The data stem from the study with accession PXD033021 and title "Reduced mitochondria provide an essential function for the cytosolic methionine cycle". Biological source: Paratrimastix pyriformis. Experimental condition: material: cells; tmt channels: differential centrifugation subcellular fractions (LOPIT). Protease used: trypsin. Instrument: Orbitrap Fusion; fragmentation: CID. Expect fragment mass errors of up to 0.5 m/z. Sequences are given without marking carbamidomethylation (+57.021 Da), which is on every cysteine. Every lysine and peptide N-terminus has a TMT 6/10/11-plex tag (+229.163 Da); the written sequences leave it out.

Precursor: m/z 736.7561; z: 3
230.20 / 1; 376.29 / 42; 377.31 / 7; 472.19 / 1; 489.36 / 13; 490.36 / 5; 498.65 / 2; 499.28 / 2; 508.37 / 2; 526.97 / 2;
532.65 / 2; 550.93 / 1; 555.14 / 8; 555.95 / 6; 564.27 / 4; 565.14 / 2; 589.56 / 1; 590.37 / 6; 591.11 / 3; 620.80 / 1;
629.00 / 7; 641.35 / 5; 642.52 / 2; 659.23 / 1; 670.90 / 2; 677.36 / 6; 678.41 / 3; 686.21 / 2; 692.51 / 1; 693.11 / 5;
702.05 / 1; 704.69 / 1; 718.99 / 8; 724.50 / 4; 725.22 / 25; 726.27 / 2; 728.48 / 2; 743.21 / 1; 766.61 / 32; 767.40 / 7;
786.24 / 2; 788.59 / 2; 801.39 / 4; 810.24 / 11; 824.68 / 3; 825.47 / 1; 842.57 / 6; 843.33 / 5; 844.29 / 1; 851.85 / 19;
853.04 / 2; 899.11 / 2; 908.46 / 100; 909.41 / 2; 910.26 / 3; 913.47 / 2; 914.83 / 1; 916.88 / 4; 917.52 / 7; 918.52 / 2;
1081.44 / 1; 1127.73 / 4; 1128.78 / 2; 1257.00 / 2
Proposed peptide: LEDVVQTIEQFSTLK
Match probability: 0.99
Calculated mass: 2207.2455 Da
Error: +0.4 ppm
Intensity explained: 66%
From protein: Dynein heavy chain 5 (PAPYR_5946, A0ABQ8UM14)
Location: 462-476
Peak identities: y1 +K = 376.29, y2 +L = 489.36, y3 +T = 590.37, y4 +S = 677.36, b8 = 1127.73, b8++ = 564.27, b9++ +E = 629.00, b10++ +Q = 693.11, b11++ +F = 766.61, b12++ +S = 810.24, b8-H2O++ = 555.14, b14-H2O++ = 908.46, b13-H2O++ or b13-NH3++ = 851.85, y1 iso1 = 377.31, y2 iso1 = 490.36, y4 iso1 = 678.41, b8 iso1 = 1128.78